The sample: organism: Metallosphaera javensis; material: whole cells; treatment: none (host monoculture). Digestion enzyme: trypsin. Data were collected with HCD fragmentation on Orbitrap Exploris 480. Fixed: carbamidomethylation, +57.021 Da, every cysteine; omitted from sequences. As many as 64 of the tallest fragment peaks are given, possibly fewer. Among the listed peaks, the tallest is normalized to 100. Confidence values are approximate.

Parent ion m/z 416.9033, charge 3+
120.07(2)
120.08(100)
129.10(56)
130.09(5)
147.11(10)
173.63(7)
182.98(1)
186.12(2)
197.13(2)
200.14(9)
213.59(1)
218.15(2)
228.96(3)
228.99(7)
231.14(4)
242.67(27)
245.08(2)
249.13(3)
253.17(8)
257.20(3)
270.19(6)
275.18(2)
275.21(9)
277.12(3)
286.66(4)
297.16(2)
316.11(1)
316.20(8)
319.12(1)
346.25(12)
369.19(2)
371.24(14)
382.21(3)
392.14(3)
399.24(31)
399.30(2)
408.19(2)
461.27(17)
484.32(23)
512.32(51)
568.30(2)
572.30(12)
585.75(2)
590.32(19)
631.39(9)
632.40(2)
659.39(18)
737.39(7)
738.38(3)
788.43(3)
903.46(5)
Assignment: LREIFEDAKK (prob. 99%)
Mods: none | Chemical formula: C56H93N15O17 | Theoretical neutral mass: 1247.6874 Da | Error: +0.5 ppm | Explained intensity: 87% | Bond coverage: 9 of 9 | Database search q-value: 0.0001 | Stretches of unproven order: none
Marked peaks: 147.11 is y1 +K | 275.21 is y2 +K | 346.25 is y3 +A | 173.63 is y3^2+ | 461.27 is y4 +D | 231.14 is y4^2+ | 590.32 is y5 +E | 737.39 is y6 +F | 369.19 is y6^2+ | 568.30 is y9^2+ +REI | 270.19 is b2 +LR | 399.24 is b3 +E | 512.32 is b4 +I | 659.39 is b5 +F | 788.43 is b6 +E | 903.46 is b7 +D | 129.10 is y1-H2O | 130.09 is y1-NH3 | 257.20 is y2-H2O | 572.30 is y5-H2O | 286.66 is y5-H2O^2+ | 253.17 is b2-NH3 | 382.21 is b3-NH3 | 371.24 is a3 | 484.32 is a4 | 631.39 is a5 | 200.14 is internal AK | 245.08 is internal ED | 249.13 is internal FE-CO | 277.12 is internal FE | 316.11 is internal EDA | 392.14 is internal FED | 120.08 is Imm-F